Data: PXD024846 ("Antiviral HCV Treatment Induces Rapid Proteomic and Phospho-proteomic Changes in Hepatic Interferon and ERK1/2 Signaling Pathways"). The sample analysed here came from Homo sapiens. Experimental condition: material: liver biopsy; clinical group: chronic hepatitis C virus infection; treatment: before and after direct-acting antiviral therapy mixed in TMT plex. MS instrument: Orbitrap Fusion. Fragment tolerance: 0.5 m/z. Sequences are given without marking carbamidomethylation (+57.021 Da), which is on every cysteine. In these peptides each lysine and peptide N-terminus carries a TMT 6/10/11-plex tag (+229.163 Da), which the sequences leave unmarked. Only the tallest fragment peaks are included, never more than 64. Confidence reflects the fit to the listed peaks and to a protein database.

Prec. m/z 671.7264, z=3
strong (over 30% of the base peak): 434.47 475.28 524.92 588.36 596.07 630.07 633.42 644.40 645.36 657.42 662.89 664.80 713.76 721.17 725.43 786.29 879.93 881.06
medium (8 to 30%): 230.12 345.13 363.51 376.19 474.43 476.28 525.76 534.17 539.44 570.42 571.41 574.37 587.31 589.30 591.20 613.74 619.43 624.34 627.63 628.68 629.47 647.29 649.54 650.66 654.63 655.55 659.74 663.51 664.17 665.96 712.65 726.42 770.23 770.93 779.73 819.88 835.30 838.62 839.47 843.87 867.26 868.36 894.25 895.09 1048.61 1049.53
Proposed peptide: DSRPLS[Phospho]PILHIVK
Conf.: low
Other possibilities: DS[Phospho]RPLSPILHIVK, low
Protein: Protein transport protein Sec24B (SEC24B, O95487) | Organism: Homo sapiens
Annotated peaks for the leading candidate:
- y1+, 376.19
- y2+, 475.28
- y4+, 725.43
- y5+, 838.62
- y7+, 1048.61
- y7++, 524.92
- y9++, 664.80
- y12++, 835.30
- b1+, 345.13
- b12++, 819.88
- b6-H3PO4++, 434.47
- b8-H3PO4++, 539.44
- b9-H3PO4++, 596.07
- b11-H3PO4++, 721.17
- y3-H2O+ or b3-H2O+, 570.42
- y10++ or b10++, 713.76
- y7+ isotope, 1049.53